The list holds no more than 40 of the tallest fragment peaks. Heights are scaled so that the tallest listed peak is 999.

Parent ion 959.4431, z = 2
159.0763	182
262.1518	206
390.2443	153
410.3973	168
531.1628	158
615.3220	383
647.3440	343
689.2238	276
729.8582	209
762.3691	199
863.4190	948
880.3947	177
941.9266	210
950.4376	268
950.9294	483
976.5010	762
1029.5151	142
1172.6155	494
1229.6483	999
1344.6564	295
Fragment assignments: y2 (262.1518); y3 (390.2443); y5 (647.3440); y6 (762.3691); y7 (863.4190); y8 (976.5010); y10 (1172.6155); y11 (1229.6483); y11(2+) (615.3220); y12 (1344.6564); y13(2+) (729.8582); y16(2+) (880.3947); b2 (159.0763); b7 (689.2238); parent-H2O(2+) (950.4376); parent-NH3(2+) (950.9294)
Hits:
1. SAGEDNDGPVLTDEQKSR: high, 99%
Modifications: none
Chemical formula: C76H124N24O34
Theoretical neutral mass: 1916.8712 Da
Mass error: +0.2 ppm
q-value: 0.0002
Source protein: ADP-ribosylation factor-like protein 6-interacting protein 4 (Arl6ip4, Q9JM93)
Protein positions: 140-157
Species: Mus musculus

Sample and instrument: The sample is from Mus musculus. Conditions of this sample: strain: NRAS-mutated mouse melanoma cells; material: cultured melanoma cells; medium: HAM F-12 with 10% fetal bovine serum; extract: anti-ARAF immunoprecipitation, on-bead tryptic digest. For digestion, trypsin was used. Tandem mass spectra were obtained on Q Exactive HF-X by means of HCD fragmentation.